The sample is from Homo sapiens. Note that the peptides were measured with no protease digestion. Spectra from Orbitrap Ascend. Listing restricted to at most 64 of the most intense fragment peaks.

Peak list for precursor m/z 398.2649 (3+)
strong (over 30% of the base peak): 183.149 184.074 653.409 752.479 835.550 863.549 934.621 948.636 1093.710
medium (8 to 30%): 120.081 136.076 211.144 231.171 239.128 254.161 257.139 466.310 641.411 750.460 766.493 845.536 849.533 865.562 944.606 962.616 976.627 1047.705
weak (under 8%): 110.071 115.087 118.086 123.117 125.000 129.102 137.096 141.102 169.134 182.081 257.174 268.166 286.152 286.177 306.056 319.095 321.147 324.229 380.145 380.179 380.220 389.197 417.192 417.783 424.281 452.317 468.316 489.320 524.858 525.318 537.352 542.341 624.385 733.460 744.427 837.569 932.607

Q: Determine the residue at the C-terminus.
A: Valine, written V.

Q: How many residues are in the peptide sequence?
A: 11 residues long.

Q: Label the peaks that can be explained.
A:
ion	m/z
y1 +V	118.086
y2 +I	231.171
y10	1093.710
b4	466.310
b5 +A	537.352
b6 +S	624.385
b7 +K	752.479
b8 +P	849.533
b9 +I	962.616
b9-H2O	944.606
a2	169.134
a9	934.621

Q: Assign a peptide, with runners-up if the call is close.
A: VPRIASKPIIV
Estimated confidence: secure
Other contenders: none found